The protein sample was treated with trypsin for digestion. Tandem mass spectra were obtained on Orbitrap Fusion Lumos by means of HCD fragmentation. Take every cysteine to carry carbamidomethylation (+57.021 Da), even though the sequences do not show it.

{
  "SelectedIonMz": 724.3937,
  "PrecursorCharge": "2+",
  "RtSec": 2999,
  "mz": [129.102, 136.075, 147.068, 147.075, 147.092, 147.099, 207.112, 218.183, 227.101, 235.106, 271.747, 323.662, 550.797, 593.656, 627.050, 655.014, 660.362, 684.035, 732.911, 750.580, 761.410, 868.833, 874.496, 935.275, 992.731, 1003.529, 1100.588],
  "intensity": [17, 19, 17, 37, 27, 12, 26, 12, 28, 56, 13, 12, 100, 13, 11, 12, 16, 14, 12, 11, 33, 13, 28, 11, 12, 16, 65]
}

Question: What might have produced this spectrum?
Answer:
1. AYIPELTASDIVR 0.99

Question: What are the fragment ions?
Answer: Y immonium = 136.08, a2 = 207.11, internal PE = 227.10, b2 = 235.11, y10++ = 550.80, y6 = 660.36, y7 = 761.41, y8 = 874.50, y9 = 1003.53, y10 = 1100.59

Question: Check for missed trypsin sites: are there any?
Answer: No missed cleavages.

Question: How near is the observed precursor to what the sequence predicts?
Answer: Calc. m/z 724.3932, error +0.7 ppm.